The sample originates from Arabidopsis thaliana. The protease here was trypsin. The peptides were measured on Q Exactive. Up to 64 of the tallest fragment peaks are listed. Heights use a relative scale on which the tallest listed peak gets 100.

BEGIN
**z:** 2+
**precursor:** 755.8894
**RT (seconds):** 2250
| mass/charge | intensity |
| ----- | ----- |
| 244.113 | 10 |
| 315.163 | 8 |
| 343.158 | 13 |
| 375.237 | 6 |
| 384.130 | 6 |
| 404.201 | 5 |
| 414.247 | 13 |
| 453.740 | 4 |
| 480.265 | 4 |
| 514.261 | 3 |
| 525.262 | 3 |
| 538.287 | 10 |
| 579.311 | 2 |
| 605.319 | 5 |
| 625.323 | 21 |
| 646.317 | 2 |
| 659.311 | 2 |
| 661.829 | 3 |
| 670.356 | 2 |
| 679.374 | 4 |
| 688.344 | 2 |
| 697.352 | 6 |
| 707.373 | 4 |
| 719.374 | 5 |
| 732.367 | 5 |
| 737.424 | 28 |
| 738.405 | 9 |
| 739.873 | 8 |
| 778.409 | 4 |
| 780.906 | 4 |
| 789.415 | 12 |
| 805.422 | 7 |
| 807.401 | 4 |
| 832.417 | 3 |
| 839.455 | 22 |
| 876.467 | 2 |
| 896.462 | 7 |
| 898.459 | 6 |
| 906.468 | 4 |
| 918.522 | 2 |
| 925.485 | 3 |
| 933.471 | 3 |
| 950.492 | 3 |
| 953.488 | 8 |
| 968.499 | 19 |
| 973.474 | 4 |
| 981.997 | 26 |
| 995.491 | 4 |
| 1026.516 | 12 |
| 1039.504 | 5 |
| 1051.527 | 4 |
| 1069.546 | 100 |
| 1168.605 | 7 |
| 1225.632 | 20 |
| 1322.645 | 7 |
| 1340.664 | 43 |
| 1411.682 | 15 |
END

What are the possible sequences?
VADGVTETISYLDK (99%)

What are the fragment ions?
mz,ion
538.29,y4
625.32,y5
738.41,y6
839.46,y7
968.50,y8
1069.55,y9
1168.61,y10
1225.63,y11
1340.66,y12
1411.68,y13
343.16,b4
973.47,b10
950.49,y8-H2O
1051.53,y9-H2O
1322.65,y12-H2O
661.83,y12-H2O++
697.35,y13-H2O++
525.26,b6-H2O